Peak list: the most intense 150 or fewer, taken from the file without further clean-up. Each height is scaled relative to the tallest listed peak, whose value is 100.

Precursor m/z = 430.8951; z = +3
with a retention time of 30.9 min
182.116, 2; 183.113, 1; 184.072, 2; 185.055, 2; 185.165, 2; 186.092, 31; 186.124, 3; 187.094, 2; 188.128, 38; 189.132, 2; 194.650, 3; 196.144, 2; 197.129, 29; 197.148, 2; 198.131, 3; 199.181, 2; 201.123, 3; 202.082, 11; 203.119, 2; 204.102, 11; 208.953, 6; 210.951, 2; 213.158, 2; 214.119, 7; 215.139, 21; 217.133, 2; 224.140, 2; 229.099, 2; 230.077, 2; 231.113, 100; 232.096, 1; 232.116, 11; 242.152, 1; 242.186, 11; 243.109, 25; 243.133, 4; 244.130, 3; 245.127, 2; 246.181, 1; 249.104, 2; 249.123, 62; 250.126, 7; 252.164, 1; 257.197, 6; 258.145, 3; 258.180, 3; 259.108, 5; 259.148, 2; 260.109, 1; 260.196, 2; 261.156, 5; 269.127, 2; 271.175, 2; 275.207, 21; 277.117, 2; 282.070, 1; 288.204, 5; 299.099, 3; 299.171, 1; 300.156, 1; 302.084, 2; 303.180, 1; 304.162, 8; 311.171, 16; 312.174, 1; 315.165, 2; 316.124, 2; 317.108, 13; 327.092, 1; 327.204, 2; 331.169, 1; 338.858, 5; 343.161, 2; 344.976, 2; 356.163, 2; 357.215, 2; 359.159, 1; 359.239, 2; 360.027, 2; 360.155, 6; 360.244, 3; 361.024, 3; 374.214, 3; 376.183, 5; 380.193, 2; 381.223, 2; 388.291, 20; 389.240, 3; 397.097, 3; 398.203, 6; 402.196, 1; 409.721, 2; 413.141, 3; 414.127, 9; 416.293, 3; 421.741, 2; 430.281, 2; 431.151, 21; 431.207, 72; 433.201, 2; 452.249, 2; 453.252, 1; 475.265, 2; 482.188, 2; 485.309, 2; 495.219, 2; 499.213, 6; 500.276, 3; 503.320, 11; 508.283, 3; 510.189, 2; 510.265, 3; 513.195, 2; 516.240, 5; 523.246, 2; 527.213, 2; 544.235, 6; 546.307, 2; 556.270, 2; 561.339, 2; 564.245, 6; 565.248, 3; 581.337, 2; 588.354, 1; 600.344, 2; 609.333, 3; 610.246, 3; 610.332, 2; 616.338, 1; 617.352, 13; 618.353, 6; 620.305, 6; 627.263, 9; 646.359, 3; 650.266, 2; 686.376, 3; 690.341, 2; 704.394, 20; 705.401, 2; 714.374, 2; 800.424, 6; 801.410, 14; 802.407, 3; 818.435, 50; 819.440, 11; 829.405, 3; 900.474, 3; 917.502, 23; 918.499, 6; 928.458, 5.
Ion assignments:
y3 2+: 194.65
a2: 249.12
a2 M+1: 250.13
y4 2+: 252.16
y2-H2O: 257.20
y2-NH3: 258.18
b2-H2O: 259.11
b2-H2O M+1: 260.11
y2: 275.21
b2: 277.12
internal-SND-H2O: 299.10
internal-PVN: 311.17
internal-PVN M+1: 312.17
internal-NSN: 316.12
internal-SND: 317.11
y9 3+: 338.86
internal-NDL: 343.16
b3-H2O: 356.16
internal-DLK: 357.22
y3: 388.29
internal-PVNS: 398.20
y7 2+: 409.72
internal-NSND: 431.15
y4-H2O: 485.31
y4: 503.32
y6-H2O: 686.38
y6: 704.39
y6 M+1: 705.40
y7-H2O: 800.42
y7-NH3: 801.41
y7-NH3 M+1: 802.41
y7: 818.44
y7 M+1: 819.44
y8-NH3: 900.47
y8: 917.50
y8 M+1: 918.50
Sequence: EFPVNSNDLKK
Probability correct: 99%
Also possible: nothing close
PTMs: none
Explained intensity: 36%
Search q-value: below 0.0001
Protein match: Dynein heavy chain (LMXM_33_3880, E9B5I1)
Precursor neutral mass: 1289.663 Da
Order not fixed by the main ion series: E1-F2, S6-N7

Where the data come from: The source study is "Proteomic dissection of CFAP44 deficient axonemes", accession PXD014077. The sample was sourced from Leishmania mexicana MHOM/GT/2001/U1103. Sample conditions: strain: MHOM/GT/2001/U1103 Cas9 T7; material: flagellar skeletons (axonemes) of promastigotes; genotype: parental (Cas9 T7); extract: detergent- and salt-insoluble flagellar skeleton fraction. Proteins were proteolysed with trypsin. Instrument: Q Exactive, HCD.